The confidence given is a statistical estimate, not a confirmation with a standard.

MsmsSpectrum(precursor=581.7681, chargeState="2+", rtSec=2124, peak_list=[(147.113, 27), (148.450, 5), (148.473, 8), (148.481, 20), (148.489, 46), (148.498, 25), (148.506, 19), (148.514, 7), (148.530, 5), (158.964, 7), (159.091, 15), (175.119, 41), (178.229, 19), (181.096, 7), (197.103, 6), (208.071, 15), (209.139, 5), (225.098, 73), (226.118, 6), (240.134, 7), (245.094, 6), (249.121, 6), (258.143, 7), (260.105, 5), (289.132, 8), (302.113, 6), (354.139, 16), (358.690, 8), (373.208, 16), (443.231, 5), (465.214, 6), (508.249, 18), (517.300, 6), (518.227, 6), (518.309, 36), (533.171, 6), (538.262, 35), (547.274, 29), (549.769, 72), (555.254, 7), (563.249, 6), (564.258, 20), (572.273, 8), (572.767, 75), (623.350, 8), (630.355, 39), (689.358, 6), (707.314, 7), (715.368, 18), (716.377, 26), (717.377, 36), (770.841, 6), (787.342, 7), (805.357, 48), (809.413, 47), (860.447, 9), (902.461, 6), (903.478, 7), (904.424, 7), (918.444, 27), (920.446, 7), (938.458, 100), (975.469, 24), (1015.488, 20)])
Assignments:
y1 147.113
y3 373.208
y5 547.274
y7 805.357
y8 918.444
y9 1015.488
y9 2+ 508.249
b2 245.094
y2-H2O 258.143
y7-H2O 787.342
b2-CH4SO 181.096
precursor-CH4SO 2+ 549.769
precursor-H2O 2+ 572.767
Likeliest peptide: M[Oxidation]PIEESSPEK
Reliability: 0.99
PTMs: oxidation on M1; Matched intensity: 29%; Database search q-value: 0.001; From protein: Nuclear receptor corepressor 1 (Ncor1, Q60974); Location: 1201-1210; Organism: Mus musculus

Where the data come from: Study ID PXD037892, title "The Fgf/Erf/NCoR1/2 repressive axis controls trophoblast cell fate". This one is from Mus musculus. Sample conditions: strain: TSGFP trophoblast stem cell line; material: trophoblast stem cells; genotype: Tbl1x-3xFlag overexpression; treatment: PD0325901; dose: 3 µM; extract: anti-FLAG co-immunoprecipitation of nuclear extract, on-bead digest; method: Orbitrap Fusion Lumos. Digested with trypsin. Note that fragmentation was by HCD.